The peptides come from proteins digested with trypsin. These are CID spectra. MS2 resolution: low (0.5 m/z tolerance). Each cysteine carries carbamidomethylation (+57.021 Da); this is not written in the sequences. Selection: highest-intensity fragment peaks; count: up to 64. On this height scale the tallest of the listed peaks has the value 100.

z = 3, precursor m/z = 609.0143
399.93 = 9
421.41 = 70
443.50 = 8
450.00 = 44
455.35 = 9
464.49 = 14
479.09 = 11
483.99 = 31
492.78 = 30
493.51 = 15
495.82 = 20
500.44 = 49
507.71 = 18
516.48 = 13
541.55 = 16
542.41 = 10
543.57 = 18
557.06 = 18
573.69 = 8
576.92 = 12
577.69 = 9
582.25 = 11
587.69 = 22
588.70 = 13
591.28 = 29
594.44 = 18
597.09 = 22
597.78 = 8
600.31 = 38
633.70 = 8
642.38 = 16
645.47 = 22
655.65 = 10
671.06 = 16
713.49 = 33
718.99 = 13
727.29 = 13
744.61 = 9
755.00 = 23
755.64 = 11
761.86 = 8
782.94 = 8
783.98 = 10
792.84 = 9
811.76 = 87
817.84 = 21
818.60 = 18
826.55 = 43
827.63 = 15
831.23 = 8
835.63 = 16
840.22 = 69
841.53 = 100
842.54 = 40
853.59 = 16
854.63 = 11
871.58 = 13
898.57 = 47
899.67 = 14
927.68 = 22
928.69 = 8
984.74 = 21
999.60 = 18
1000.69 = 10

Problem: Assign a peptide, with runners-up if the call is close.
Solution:
- VEGRSAIITGPVELQGAK [0.90]

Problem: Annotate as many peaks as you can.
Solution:
ion	m/z
y5	516.48
y6	645.47
y7	744.61
y8	841.53
y8^2	421.41
y9	898.57
y9^2	450.00
y10	999.60
y10^2	500.44
y11^2	557.06
b6	600.31
b7	713.49
b8	826.55
b9	927.68
b9^2	464.49
b10^2	492.78
b11^2	541.55
b13^2	655.65
b17^2	840.22
b10-H2O^2	483.99
b17-H2O^2	831.23
b8 13C	827.63
y8 13C	842.54
y9 13C	899.67
b9 13C	928.69
y10 13C	1000.69

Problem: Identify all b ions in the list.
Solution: b6, b7, b8, b9, b10, b11, b13 and b17.

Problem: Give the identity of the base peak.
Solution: The ion at m/z 841.53 is y8, corresponding to the last 8 residues (PVELQGAK), charge 1+.

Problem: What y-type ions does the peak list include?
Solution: y5, y6, y7, y8, y9, y10 and y11.

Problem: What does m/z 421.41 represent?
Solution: That peak, m/z 421.41, is y8^2: the last 8 residues (PVELQGAK), charge 2+.